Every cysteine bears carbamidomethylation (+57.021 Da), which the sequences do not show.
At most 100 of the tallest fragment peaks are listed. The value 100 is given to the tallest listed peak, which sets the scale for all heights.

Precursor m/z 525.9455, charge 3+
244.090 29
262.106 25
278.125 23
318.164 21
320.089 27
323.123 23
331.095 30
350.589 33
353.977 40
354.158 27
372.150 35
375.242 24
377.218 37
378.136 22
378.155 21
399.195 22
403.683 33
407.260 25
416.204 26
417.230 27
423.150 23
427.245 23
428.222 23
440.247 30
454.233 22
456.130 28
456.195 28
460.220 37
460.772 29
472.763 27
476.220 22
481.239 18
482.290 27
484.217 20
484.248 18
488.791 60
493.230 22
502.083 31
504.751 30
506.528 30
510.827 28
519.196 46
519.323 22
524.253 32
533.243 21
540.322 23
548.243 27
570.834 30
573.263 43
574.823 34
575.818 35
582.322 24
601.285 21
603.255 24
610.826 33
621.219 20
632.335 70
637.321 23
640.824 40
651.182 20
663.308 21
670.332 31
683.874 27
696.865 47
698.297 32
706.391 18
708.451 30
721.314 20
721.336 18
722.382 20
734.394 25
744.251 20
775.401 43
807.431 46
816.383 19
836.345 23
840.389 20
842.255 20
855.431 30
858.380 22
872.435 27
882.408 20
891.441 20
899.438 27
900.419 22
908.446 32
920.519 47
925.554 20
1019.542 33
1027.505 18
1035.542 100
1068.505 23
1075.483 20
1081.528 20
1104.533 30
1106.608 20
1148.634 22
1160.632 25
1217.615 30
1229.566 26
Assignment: ALNELDLDREFLK
How sure: speculative
Assigned peaks: {"407.260": "y3", "428.222": "b4", "460.772": "y7^2+", "574.823": "y9^2+", "807.431": "y6", "920.519": "y7", "1035.542": "y8", "1148.634": "y9"}

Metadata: The study covers Saccharomyces cerevisiae and Escherichia coli str. K-12 substr. W3110. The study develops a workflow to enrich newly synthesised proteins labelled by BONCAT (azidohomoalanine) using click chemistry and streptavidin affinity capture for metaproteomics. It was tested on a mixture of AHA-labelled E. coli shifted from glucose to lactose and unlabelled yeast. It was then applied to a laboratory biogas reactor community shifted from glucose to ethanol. The peptides result from digestion with trypsin. Measured on Bruker Daltonics timsTOF series.